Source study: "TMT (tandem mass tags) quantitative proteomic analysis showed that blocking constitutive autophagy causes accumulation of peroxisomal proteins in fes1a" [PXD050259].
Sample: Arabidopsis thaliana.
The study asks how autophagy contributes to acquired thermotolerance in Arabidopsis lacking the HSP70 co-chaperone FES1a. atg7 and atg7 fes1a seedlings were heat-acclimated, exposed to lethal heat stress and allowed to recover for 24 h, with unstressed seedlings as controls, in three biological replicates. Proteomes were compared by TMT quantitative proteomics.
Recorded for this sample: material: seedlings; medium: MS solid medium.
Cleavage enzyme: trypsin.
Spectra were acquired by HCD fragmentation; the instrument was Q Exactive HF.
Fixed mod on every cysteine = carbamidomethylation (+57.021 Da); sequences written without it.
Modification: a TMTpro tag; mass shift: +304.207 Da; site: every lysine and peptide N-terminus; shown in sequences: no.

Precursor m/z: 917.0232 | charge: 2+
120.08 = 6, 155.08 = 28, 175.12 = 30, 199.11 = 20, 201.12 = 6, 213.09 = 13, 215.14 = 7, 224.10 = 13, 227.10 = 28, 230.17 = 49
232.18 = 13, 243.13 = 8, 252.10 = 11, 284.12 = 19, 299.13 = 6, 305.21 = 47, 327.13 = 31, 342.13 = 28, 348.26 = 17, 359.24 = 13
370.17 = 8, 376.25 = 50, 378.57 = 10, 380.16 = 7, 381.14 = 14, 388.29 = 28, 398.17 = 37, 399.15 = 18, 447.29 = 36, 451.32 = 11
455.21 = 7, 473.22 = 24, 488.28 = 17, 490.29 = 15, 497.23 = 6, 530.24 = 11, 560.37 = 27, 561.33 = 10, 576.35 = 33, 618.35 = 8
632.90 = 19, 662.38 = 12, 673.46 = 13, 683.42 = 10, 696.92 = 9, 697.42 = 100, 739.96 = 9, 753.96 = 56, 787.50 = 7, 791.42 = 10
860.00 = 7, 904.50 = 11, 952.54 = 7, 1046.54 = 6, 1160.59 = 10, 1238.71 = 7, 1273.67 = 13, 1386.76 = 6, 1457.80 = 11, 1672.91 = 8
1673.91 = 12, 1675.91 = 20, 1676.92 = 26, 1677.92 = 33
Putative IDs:
1) AAIINSQTIEEIAR [99%]
Molecular formula: C73[13C]7H138N20[15N]2O26; Precursor mass error: -0.5 ppm; Backbone bonds with an ion: 8 of 13; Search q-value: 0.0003; Measured neutral mass: 1832.032 Da; Residues the ladder does not order: S6-E10, I12-A13
Ions assigned:
120.08 = 6 (?), 155.08 = 28 (?), 175.12 = 30 (y1), 199.11 = 20 (?), 201.12 = 6 (?), 213.09 = 13 (?), 215.14 = 7 (?), 224.10 = 13 (?), 227.10 = 28 (?), 230.17 = 49 (?)
232.18 = 13 (?), 243.13 = 8 (?), 252.10 = 11 (?), 284.12 = 19 (?), 299.13 = 6 (?), 305.21 = 47 (intact tag), 327.13 = 31 (?), 342.13 = 28 (?), 348.26 = 17 (a1), 359.24 = 13 (y3)
370.17 = 8 (?), 376.25 = 50 (b1), 378.57 = 10 (?), 380.16 = 7 (?), 381.14 = 14 (?), 388.29 = 28 (?), 398.17 = 37 (?), 399.15 = 18 (?), 447.29 = 36 (b2), 451.32 = 11 (?)
455.21 = 7 (?), 473.22 = 24 (internal TIEE), 488.28 = 17 (y4), 490.29 = 15 (?), 497.23 = 6 (?), 530.24 = 11 (?), 560.37 = 27 (b3), 561.33 = 10 (?), 576.35 = 33 (?), 618.35 = 8 (?)
632.90 = 19 (?), 662.38 = 12 (?), 673.46 = 13 (b4), 683.42 = 10 (?), 696.92 = 9 (?), 697.42 = 100 (?), 739.96 = 9 (?), 753.96 = 56 (?), 787.50 = 7 (b5), 791.42 = 10 (?)
860.00 = 7 (?), 904.50 = 11 (?), 952.54 = 7 (?), 1046.54 = 6 (y9), 1160.59 = 10 (y10), 1238.71 = 7 (?), 1273.67 = 13 (y11), 1386.76 = 6 (y12), 1457.80 = 11 (y13), 1672.91 = 8 (?)
1673.91 = 12 (?), 1675.91 = 20 (?), 1676.92 = 26 (?), 1677.92 = 33 (?)